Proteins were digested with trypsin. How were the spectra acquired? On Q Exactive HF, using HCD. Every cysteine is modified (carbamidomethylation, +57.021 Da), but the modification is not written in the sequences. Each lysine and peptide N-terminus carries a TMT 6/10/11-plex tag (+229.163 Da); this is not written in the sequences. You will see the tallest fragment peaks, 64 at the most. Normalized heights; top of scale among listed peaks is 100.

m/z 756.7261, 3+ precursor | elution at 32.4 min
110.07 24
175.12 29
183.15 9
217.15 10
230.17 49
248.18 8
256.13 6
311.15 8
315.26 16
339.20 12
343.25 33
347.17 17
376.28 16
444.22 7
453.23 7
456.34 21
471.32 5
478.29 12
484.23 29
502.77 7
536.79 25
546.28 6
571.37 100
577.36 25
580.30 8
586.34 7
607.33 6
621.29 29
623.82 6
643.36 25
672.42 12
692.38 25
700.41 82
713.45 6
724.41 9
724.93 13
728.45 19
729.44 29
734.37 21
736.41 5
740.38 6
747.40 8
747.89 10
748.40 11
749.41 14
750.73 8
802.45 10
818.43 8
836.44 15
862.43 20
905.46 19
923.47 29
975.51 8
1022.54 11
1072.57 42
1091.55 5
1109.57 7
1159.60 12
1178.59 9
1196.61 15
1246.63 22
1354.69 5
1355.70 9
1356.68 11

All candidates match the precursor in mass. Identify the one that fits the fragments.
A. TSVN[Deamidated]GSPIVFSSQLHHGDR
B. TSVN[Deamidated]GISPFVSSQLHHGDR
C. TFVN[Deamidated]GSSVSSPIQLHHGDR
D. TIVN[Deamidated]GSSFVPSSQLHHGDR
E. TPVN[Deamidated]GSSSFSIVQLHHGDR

C, that is, TFVN[Deamidated]GSSVSSPIQLHHGDR. How many b and y ions does each candidate match? 7 for A, 8 for B, 23 for C, 8 for D and 7 for E.

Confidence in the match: 99%
Fragment assignments: 230.17 -> intact tag, 1072.57 -> y9, 175.12 -> y1, 923.47 -> b7, 484.23 -> y4, 621.29 -> y5, 536.79 -> y9++, 692.38 -> b4, 577.36 -> b3, 110.07 -> imm(H), 1246.63 -> y11, 734.37 -> y6, 862.43 -> y7, 905.46 -> b7-H2O, 347.17 -> y3, 836.44 -> b6, 1196.61 -> b10, 749.41 -> b5, 1159.60 -> y10, 478.29 -> b2, 339.20 -> int(PIQ), 1022.54 -> b8, 1178.59 -> b10-H2O, 818.43 -> b6-H2O, 975.51 -> y8, 311.15 -> y5++, 750.73 -> p-H2O+++, 580.30 -> y10++, 1109.57 -> b9, 623.82 -> y11++, 1091.55 -> b9-H2O